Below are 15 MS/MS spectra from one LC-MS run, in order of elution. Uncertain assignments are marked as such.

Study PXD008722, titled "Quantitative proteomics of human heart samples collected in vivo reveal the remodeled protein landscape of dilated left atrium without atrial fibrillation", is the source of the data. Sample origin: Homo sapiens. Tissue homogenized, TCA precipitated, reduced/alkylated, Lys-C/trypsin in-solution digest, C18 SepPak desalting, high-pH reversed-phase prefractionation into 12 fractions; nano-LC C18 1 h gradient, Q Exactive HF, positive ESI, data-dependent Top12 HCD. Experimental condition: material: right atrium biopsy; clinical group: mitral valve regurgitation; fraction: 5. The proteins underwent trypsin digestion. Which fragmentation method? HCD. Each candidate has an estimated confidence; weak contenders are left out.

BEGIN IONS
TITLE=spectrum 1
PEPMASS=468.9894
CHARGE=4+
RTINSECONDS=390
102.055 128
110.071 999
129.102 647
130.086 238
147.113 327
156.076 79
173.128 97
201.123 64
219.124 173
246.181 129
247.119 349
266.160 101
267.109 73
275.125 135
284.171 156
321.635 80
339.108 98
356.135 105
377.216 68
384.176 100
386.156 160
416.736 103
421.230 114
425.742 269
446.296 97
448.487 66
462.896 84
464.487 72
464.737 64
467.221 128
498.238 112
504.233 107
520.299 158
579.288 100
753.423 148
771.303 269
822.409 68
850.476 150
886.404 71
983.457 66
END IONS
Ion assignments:
mz,ion
110.071,immonium H
129.102,y1-18
147.113,y1
425.742,y8(2+)
130.086,y1-17
850.476,y8
753.423,y7
275.125,HH internal
246.181,y2
102.055,immonium E
416.736,y8-18(2+)
446.296,y4
173.128,y3(2+)
464.487,prec-18(4+)
886.404,b8
822.409,b8-64
377.216,y7(2+)
464.737,prec-17(4+)
201.123,SI internal
Candidate peptides:
1. GSIKEM[Oxidation]SHHPP[Oxidation]GHTVVK - doubtful
Observed mass: 1871.928 Da

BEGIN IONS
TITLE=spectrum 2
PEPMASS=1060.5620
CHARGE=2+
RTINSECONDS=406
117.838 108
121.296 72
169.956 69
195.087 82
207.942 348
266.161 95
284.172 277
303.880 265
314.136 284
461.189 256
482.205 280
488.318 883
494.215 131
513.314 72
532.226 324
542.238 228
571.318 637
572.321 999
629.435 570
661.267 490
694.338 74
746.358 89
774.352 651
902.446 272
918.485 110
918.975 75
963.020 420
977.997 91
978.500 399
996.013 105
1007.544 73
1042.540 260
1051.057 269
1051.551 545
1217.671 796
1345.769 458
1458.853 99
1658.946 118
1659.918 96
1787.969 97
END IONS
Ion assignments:
mz,ion
1217.671,y11
774.352,b7
1051.551,prec-17(2+)
661.267,b6
1345.769,y12
963.020,y17(2+)
978.500,b18-17(2+)
532.226,b5
314.136,b3-18
284.172,y2
902.446,b8
1051.057,prec-18(2+)
461.189,b4
1658.946,y15
918.485,b17(2+)
1458.853,y13
1787.969,y16
266.161,y2-18
977.997,b18-18(2+)
746.358,a7
195.087,b2
1007.544,y9
513.314,y4
Candidate peptides:
1. GHHEAEIKPLAQSHATKHK at M+1 - tentative
2. GHHEAELKPLAQSHATKHK at M+1 - tentative
I/L variants: identical fragment masses.
Observed mass: 2119.109 Da (M+1 peak)

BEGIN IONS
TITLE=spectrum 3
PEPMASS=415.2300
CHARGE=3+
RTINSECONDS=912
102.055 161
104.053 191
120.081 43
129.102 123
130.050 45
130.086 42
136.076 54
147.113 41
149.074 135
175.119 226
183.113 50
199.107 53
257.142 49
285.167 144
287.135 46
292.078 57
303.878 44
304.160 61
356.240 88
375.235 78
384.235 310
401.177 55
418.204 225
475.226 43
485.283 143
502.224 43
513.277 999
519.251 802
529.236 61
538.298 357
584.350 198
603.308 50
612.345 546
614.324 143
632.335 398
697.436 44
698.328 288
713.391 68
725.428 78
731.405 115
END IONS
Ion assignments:
mz,ion
513.277,b4
519.251,y4
612.345,b5
632.335,y5
384.235,b3
175.119,y1
418.204,y3
584.350,a5
102.055,immonium E
285.167,b2
485.283,a4
614.324,y5-18
731.405,y6
356.240,a3
725.428,b6
713.391,y6-18
304.160,y2
401.177,y3-17
257.142,b4(2+)
287.135,y2-17
697.436,a6
502.224,y4-17
Candidate peptides:
1. RQVEVLTNQ[Deamidated]R - confident
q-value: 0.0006
Observed mass: 1242.668 Da

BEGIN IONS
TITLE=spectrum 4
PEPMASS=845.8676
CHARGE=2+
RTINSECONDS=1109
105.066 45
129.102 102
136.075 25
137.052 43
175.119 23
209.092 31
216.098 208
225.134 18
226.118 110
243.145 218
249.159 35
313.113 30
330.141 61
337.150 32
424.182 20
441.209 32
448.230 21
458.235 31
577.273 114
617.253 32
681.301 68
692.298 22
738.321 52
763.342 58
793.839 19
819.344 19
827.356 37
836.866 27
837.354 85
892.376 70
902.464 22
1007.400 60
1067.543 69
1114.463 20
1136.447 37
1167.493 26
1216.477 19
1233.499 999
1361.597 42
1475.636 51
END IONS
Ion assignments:
mz,ion
1233.499,y10
243.145,NK internal
216.098,b2
577.273,y4
837.354,prec-17(2+)
892.376,y7
681.301,y11(2+)
330.141,b3
1007.400,y8
763.342,y6
738.321,y12(2+)
1475.636,y12
1361.597,y11
1136.447,y9
617.253,y10(2+)
441.209,b4-17
458.235,b4
313.113,b3-17
836.866,prec-18(2+)
175.119,y1
692.298,y5
448.230,y3
1114.463,b10
793.839,y13-17(2+)
1216.477,y10-17
Candidate peptides:
1. SQNKPEDEADEW[Oxidation]AR - leaning
Observed mass: 1689.721 Da

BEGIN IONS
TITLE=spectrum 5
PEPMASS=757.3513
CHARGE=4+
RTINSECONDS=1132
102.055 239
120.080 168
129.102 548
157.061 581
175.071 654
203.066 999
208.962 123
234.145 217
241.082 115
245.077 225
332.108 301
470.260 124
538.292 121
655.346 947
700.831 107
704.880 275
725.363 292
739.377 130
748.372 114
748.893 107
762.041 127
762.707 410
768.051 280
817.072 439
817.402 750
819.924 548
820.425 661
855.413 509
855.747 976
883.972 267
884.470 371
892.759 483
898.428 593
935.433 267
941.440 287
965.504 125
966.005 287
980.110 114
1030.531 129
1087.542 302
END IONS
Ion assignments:
mz,ion
203.066,b2
855.747,y20(3+)+i
655.346,y10(2+)
817.402,y19(3+)+i
820.425,y13(2+)+i
175.071,a2
898.428,y21(3+)
819.924,y13(2+)
855.413,y20(3+)
817.072,y19(3+)
884.470,y14(2+)+i
1087.542,y17(2+)
332.108,b3
725.363,y17(3+)
941.440,y22(3+)
966.005,y15(2+)+i
768.051,y18(3+)
704.880,y11(2+)
883.972,y14(2+)
102.055,immonium E
245.077,DE internal
120.080,immonium F
965.504,y15(2+)
470.260,y11(3+)
538.292,y8(2+)
Candidate peptides:
1. SDEEDFQDEYKTEVPHHHHHRVPR at M+2 - confident
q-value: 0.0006
Observed mass: 3025.376 Da (M+2 peak)

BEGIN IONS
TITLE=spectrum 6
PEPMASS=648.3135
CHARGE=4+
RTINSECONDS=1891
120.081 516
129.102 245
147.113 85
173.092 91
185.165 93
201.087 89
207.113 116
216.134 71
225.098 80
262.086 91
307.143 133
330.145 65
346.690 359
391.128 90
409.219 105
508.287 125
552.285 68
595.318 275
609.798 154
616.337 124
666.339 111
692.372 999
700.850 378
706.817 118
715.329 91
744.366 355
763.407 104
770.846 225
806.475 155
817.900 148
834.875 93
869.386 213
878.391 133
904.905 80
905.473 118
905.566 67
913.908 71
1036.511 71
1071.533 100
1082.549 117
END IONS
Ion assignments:
mz,ion
692.372,y6
120.081,immonium F
346.690,y6(2+)
595.318,y5
770.846,b12(2+)
869.386,b15-18(2+)
878.391,b15(2+)
508.287,y4
706.817,b11(2+)
409.219,y3
763.407,y7
834.875,b14(2+)
904.905,b16-18(2+)
216.134,b2
913.908,b16(2+)
Candidate peptides:
1. SKTYQVMREC[Carbamidomethyl]EQAGSAAPSVFSR at M+1 - fairly confident
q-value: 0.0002
Observed mass: 2589.225 Da (M+1 peak)

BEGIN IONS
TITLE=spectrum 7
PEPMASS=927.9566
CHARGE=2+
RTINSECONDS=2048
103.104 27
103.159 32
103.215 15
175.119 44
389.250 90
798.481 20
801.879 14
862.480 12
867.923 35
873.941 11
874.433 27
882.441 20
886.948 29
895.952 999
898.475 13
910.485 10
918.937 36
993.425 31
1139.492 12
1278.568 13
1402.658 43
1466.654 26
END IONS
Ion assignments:
mz,ion
895.952,prec-64(2+)
389.250,y3
175.119,y1
1402.658,b13-64
918.937,prec-18(2+)
993.425,y9-17
1466.654,b13
1278.568,y11-17
1139.492,y10
Candidate peptides:
1. IM[Oxidation]SVIREW[Dioxidation]GSGSDTLR - doubtful
Observed mass: 1853.899 Da

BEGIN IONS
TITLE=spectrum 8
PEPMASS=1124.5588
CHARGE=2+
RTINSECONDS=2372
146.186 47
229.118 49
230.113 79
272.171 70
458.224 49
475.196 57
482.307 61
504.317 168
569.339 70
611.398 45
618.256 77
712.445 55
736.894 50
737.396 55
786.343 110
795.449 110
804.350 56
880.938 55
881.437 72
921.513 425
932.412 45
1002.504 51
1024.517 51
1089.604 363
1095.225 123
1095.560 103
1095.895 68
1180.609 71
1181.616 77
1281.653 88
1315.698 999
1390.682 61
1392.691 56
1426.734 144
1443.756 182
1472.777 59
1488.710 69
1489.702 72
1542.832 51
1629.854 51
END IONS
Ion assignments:
mz,ion
1315.698,y13
921.513,y9
1089.604,y11
1443.756,y14
1426.734,y14-17
786.343,b7-18
230.113,TQ internal
618.256,b5
569.339,y5
272.171,y2
482.307,y4
475.196,QC[Carbamidomethyl]SV internal
804.350,b7
1629.854,y16
1542.832,y15
458.224,b4
229.118,b2
932.412,b8
Candidate peptides:
1. DITQC[Carbamidomethyl]SVQPEPAPPSASPLPR at M+1 - confident
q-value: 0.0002
Observed mass: 2247.103 Da (M+1 peak)

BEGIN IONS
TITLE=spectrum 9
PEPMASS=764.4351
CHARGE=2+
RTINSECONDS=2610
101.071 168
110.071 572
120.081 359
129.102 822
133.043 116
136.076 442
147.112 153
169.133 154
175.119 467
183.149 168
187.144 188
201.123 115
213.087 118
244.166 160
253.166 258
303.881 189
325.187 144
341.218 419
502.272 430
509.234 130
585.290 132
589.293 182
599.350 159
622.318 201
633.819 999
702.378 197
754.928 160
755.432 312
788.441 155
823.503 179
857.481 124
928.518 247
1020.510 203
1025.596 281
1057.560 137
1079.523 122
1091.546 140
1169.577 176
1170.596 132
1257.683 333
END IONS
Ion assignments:
mz,ion
175.119,y1
502.272,y5
1257.683,y12
755.432,prec-18(2+)+i
1025.596,b9
253.166,b2-17
928.518,y9
101.071,immonium Q
754.928,prec-18(2+)
599.350,b5
1057.560,y10
857.481,y8
Candidate peptides:
1. IRSIEALLEAGQAR at M+1 - fairly confident
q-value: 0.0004
Observed mass: 1526.856 Da (M+1 peak)

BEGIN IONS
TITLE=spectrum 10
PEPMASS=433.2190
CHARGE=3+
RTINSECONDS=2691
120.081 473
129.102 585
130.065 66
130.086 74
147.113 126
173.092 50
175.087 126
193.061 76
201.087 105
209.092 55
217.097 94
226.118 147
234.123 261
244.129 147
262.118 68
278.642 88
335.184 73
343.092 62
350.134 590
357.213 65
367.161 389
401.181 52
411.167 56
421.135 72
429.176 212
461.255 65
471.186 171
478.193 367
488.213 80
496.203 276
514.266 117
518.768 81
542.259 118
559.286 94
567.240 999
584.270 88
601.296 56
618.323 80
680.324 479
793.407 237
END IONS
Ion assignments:
mz,ion
129.102,y1-18
120.081,immonium F
234.123,a2
793.407,y6
147.113,y1
518.768,y8(2+)
488.213,b4-17
130.086,y1-17
262.118,b2
461.255,y7(2+)
Candidate peptides:
1. NFDKVLSEW[Dioxidation]K - doubtful
2. NFDKLVSEW[Dioxidation]K - doubtful
The order of two neighbouring residues is in doubt.
Observed mass: 1296.635 Da

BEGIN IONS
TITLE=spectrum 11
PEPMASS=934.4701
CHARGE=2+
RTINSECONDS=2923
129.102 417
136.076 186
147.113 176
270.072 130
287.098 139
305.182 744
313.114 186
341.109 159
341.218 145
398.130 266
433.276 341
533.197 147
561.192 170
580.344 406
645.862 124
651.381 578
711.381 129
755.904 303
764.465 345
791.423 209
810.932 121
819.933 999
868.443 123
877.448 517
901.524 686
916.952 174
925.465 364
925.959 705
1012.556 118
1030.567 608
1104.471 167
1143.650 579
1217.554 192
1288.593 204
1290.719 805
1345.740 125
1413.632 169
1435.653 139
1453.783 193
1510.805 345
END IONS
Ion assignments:
mz,ion
819.933,y15(2+)
1290.719,y11
305.182,y3
925.959,prec-17(2+)
901.524,y8
1030.567,y9
1143.650,y10
651.381,y6
877.448,y16(2+)
129.102,y1-18
580.344,y5
925.465,prec-18(2+)
764.465,y7
1510.805,y13
433.276,y4
755.904,y13(2+)
398.130,b5-17
791.423,y14(2+)
1288.593,b12
1453.783,y12
1217.554,b11
136.076,immonium Y
147.113,y1
561.192,b6-17
1104.471,b10
341.109,b4-17
287.098,b3
1435.653,b13
270.072,b3-17
645.862,y11(2+)
868.443,y16-18(2+)
810.932,y15-18(2+)
1012.556,y9-18
Candidate peptides:
1. NN[Deamidated]GAGYFLEHLAFKGTK - confident
Observed mass: 1866.926 Da

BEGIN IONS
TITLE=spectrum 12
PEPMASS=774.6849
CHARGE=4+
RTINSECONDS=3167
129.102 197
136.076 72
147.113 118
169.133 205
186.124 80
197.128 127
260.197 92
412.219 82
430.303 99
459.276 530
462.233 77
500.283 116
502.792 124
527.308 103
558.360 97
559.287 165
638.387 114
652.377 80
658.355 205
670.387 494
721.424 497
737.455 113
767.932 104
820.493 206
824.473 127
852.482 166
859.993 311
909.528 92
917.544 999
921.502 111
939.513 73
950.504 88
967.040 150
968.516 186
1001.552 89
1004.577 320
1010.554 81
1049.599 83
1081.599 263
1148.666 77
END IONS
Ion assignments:
mz,ion
917.544,y8
459.276,y8(2+)
721.424,y6
670.387,b8
1004.577,y9
859.993,b19(2+)
1081.599,b13
820.493,y7
169.133,PV-28 internal
658.355,PVYQAV internal
129.102,y1-18
968.516,b12
559.287,PVYQA internal
967.040,b21(2+)
197.128,PV internal
502.792,y9(2+)
147.113,y1
500.283,b6
638.387,PIKDLA internal
767.932,b17(2+)
430.303,y4
558.360,y5
909.528,b20(2+)
260.197,y2
1001.552,b22-18(2+)
950.504,b12-18
412.219,PGGSL internal
1010.554,b22(2+)
652.377,b8-18
186.124,b2
462.233,VYQA internal
136.076,immonium Y
Candidate peptides:
1. GKASGVGLPGGSLPIKDLAVDSASPVYQAVIK at M+1 - confident
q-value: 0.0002
Observed mass: 3094.710 Da (M+1 peak)

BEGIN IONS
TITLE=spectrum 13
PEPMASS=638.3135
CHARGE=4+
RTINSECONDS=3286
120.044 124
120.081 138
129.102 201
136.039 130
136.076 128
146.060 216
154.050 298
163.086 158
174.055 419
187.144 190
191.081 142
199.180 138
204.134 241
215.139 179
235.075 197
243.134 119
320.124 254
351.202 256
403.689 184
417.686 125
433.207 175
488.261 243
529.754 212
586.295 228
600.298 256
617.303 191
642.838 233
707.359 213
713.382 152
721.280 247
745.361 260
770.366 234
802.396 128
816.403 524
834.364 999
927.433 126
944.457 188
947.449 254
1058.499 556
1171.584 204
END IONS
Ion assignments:
mz,ion
834.364,b8
1058.499,y9
816.403,y7
745.361,y6
351.202,y3
947.449,b9
320.124,W[Trp->Kynurenin]E internal
721.280,b7
488.261,y4
204.134,y2
770.366,b8-64
642.838,y11(2+)
586.295,y10(2+)
707.359,y12(2+)
529.754,y9(2+)
1171.584,y10
129.102,y1-18
235.075,b2
617.303,y5
944.457,y8
215.139,EL-28 internal
433.207,IW[Trp->Kynurenin]E internal
120.081,immonium F
802.396,y13(2+)
927.433,y8-17
417.686,b8(2+)
243.134,EL internal
Candidate peptides:
1. SM[Oxidation]GGKEDLIW[Trp->Kynurenin]ELLNQAQEHFGK - fairly confident
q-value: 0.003
Observed mass: 2549.225 Da

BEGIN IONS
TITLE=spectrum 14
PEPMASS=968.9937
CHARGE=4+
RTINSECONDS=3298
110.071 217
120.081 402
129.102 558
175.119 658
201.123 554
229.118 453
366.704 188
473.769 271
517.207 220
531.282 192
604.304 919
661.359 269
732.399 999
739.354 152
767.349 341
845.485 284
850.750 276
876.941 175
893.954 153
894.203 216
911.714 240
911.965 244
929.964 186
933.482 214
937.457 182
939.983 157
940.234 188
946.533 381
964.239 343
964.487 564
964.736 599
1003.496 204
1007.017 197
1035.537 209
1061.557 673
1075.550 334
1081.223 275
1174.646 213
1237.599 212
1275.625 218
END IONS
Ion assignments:
mz,ion
732.399,y6
604.304,y5
1061.557,y9
175.119,y1
964.736,prec-17(4+)+2i
964.487,prec-17(4+)+i
201.123,a2
229.118,b2
120.081,immonium F
946.533,y8
964.239,prec-17(4+)
767.349,b7
1075.550,y18(2+)
845.485,y7
850.750,b23(3+)
1081.223,y28(3+)
473.769,y8(2+)
661.359,y11(2+)
517.207,b5
1275.625,b23(2+)
110.071,immonium H
933.482,y16(2+)
1174.646,y10
1237.599,b12
1035.537,y27(3+)
1003.496,b18(2+)
1007.017,y17(2+)
531.282,y9(2+)
366.704,y6(2+)
929.964,b17(2+)
937.457,b9
876.941,y15(2+)
739.354,a7
Candidate peptides:
1. DLAGC[Carbamidomethyl]IHGLSNVKLNEHFLNTTDFLDTIKSNLDR at M+2 - confident
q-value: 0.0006
Observed mass: 3871.946 Da (M+2 peak)

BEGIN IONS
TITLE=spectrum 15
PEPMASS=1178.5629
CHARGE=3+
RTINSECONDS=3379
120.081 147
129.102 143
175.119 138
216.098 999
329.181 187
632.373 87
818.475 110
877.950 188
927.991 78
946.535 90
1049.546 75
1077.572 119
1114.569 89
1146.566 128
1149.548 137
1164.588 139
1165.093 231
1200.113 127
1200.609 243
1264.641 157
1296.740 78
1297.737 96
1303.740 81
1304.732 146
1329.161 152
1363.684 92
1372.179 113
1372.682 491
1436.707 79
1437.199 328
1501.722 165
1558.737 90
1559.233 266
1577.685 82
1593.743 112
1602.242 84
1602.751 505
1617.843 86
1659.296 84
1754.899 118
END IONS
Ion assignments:
mz,ion
216.098,b2
1602.751,y28(2+)
1372.682,y24(2+)
1437.199,y25(2+)
1559.233,y27(2+)
1200.609,y21(2+)+i
1165.093,y20(2+)+i
877.950,y15(2+)
329.181,b3
1501.722,y26(2+)
1264.641,y22(2+)
1329.161,y23(2+)
1164.588,y20(2+)
175.119,y1
1200.113,y21(2+)
1077.572,y9
1754.899,y15
1593.743,y28-18(2+)
818.475,y7
1363.684,y24-18(2+)
946.535,y8
632.373,y5
1617.843,y14
1659.296,y29(2+)
1049.546,y18(2+)
Candidate peptides:
1. TNISDEESEQ[Deamidated]ATEMLVHNAQNLMQSVKETVR at M+1 - tentative
2. TNISDEESEQATEMLVHNAQNLMQSVKETVR at M+2 - doubtful
The extra dalton could be deamidation or an isotope peak.
Observed mass: 3532.667 Da (M+1 peak)